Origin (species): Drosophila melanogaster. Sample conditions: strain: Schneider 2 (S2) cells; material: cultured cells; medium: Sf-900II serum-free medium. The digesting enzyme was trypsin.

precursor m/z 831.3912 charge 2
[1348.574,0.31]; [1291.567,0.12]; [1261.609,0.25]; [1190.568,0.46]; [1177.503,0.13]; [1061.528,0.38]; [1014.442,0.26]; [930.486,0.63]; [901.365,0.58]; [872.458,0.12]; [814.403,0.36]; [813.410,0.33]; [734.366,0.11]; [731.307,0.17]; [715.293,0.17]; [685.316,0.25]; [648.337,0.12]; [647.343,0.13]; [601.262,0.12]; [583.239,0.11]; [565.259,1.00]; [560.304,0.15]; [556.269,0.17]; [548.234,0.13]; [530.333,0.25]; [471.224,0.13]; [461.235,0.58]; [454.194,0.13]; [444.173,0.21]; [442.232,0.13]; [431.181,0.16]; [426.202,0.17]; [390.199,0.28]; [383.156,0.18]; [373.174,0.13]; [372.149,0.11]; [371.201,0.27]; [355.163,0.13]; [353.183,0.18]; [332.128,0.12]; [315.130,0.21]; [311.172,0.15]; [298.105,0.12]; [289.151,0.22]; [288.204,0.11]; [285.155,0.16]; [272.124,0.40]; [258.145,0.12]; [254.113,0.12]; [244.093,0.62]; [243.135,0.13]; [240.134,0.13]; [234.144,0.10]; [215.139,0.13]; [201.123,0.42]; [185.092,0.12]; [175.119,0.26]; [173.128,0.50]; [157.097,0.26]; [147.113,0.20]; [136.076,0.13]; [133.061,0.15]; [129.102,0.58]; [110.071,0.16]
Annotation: [(110.07, "immonium H"), (129.10, "y1-18"), (136.08, "immonium Y"), (147.11, "y1"), (173.13, "a2"), (201.12, "b2"), (234.14, "y2"), (285.16, "internal-IGN"), (371.20, "y3"), (583.24, "y5-18"), (601.26, "y5"), (648.34, "b6"), (715.29, "y6"), (901.37, "y8"), (1014.44, "y9"), (1061.53, "b10"), (1177.50, "y10"), (1291.57, "b12"), (1348.57, "y12")]
Best candidate: TVIGNYIGENDDHSK 99%
Chemical formula: C70H108N20O27
Precursor mass error: -0.9 ppm
Matched intensity: 32%
Bonds covered: 10 of 14
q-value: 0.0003
Source protein: LD29171p (Sec71, Q9VJW1)
Taxon: Drosophila melanogaster
Probably mixed in: GVDQAEMVPSSVANEK (2+), giving b2 157.10, b3 272.12, y3 390.20, y4 461.24, y5 560.30, y7 734.37, y9 930.49, y11 1190.57, y12 1261.61